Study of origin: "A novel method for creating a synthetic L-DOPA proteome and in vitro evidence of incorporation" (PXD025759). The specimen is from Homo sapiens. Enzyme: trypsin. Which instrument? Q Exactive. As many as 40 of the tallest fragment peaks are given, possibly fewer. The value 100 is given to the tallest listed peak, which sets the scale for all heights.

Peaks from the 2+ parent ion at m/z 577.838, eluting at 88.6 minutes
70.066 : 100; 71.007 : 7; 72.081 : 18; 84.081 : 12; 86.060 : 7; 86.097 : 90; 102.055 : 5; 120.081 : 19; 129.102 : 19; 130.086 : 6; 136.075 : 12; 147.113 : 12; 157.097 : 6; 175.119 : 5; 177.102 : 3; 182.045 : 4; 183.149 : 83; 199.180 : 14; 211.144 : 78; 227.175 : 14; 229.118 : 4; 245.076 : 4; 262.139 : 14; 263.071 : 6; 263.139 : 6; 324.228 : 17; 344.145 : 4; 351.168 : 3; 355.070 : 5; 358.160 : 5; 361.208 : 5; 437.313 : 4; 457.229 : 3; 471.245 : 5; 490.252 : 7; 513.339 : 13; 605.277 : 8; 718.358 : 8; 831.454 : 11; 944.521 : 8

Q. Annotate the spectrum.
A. {"P immonium": 70.066, "L/I immonium": 86.097, "a2": 183.149, "b2": 211.144, "y1-H2O": 129.102, "V immonium": 72.081, "b3": 324.228, "internal LI-CO": 199.180, "y2": 262.139, "internal LI": 227.175, "K-NH3 immonium": 84.081, "y1": 147.113, "y6": 718.358, "y5": 605.277, "y8": 944.521, "y4": 490.252, "y1-NH3": 130.086, "y3": 361.208, "internal IDE": 358.160, "internal LIDE": 471.245, "E immonium": 102.055, "internal DE": 245.076, "internal ID": 229.118, "internal DEV": 344.145, "b4": 437.313, "y6-NH3++": 351.168, "internal IDEV": 457.229}

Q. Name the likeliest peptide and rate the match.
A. PLILIDEVDK 0.99

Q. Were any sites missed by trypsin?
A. Missed cleavages: none.

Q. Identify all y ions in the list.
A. y1, y2, y3, y4, y5, y6 and y8.

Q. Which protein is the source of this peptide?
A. Lon protease homolog, mitochondrial (LONP1, P36776), residues 585 to 594.

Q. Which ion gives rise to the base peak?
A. Ion: P immonium. m/z: 70.066. Corresponds to the immonium ion of proline.